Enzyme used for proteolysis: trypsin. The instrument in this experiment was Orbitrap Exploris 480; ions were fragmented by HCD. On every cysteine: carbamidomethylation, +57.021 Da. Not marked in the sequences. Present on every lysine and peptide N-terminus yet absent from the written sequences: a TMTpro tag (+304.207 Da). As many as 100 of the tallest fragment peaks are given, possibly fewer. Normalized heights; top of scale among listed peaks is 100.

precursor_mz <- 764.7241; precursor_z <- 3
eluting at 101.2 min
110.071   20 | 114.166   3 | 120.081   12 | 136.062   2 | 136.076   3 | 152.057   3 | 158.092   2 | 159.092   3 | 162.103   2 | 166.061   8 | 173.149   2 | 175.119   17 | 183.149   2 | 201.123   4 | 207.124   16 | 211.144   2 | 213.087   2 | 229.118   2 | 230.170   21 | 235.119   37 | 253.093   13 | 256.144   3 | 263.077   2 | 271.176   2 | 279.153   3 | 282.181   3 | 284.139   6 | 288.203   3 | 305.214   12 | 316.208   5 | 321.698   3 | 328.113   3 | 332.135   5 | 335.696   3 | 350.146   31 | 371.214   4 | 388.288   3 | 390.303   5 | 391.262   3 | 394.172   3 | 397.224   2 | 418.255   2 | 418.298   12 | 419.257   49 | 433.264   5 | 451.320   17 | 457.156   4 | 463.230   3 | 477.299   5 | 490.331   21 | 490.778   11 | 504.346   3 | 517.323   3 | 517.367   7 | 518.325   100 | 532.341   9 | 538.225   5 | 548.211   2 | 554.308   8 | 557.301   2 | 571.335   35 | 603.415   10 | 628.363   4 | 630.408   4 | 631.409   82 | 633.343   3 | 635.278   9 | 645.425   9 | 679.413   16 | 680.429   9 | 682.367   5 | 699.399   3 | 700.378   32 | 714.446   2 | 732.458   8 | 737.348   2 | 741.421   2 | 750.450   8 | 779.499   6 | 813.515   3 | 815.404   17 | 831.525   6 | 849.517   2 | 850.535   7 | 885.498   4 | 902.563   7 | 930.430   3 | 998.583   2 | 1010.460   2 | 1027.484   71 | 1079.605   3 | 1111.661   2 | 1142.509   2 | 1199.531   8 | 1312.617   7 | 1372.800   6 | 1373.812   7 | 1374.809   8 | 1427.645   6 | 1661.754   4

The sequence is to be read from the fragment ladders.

In neutral form, the 3+ precursor at m/z 764.7241 has a mass of 2291.150 Da.

y ions: C-terminus first, starting mass water plus a proton (19.018):
y1 175.119: +156.101 = R
y2 288.203: +113.084 = L/I
y4 571.335: +283.132 = possibly P + W
y5 700.378: +129.043 = E
y6 815.404: +115.026 = D
y7 930.430: +115.026 = D
y8 1027.484: +97.054 = P
y9 1142.509: +115.025 = D
y10 1199.531: +57.022 = G
y11 1312.617: +113.086 = L/I
y12 1427.645: +115.028 = D
y14 1661.754: +234.109 = possibly A + Y, or F + S, or H + P
Beyond the last y ion, up to the whole peptide (MH+): 630.40 = an unread stretch

We read the b series from the N-terminus, starting from a proton (1.007):
b1 419.257: +418.250 = N with the terminal +304.21
b2 518.325: +99.068 = V
b3 631.409: +113.084 = L/I

That gives NVL[234.109 Da]DLGDPDDE[283.132 Da]LR; these steps do not settle the rest. L stands for leucine or isoleucine, which have the same mass.

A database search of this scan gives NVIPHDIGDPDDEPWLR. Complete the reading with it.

The gap of 234.109 is PH, calculated 234.112.
The gap of 283.132 is PW, calculated 283.132.
The peptide's calculated mass is 2291.151 Da.

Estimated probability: 0.99
Marked peaks: 110.071 [immonium H], 158.092 [y1-NH3], 159.092 [immonium W], 175.119 [y1], 183.149 [internal IP-CO], 201.123 [internal DI-CO], 207.124 [internal PH-CO], 211.144 [internal IP], 213.087 [internal DP], 229.118 [internal DI], 235.119 [internal PH], 253.093 [internal HD], 256.144 [internal PW-CO], 271.176 [y2-NH3], 284.139 [internal PW], 288.203 [y2], 305.214 [whole tag], 328.113 [internal DPD], 350.146 [internal PHD], 391.262 [a1], 397.224 [internal PWL], 419.257 [b1], 433.264 [b5^2+], 457.156 [internal PDDE], 463.230 [internal IPHD], 490.331 [a2], 490.778 [b6^2+], 518.325 [b2], 554.308 [y4-NH3], 571.335 [y4], 603.415 [a3], 631.409 [b3], 633.343 [b9^2+], 635.278 [internal PHDIGD], 682.367 [y5-H2O], 700.378 [y5], 815.404 [y6], 930.430 [y7], 1010.460 [y8-NH3], 1027.484 [y8], 1142.509 [y9], 1199.531 [y10], 1312.617 [y11], 1427.645 [y12], 1661.754 [y14]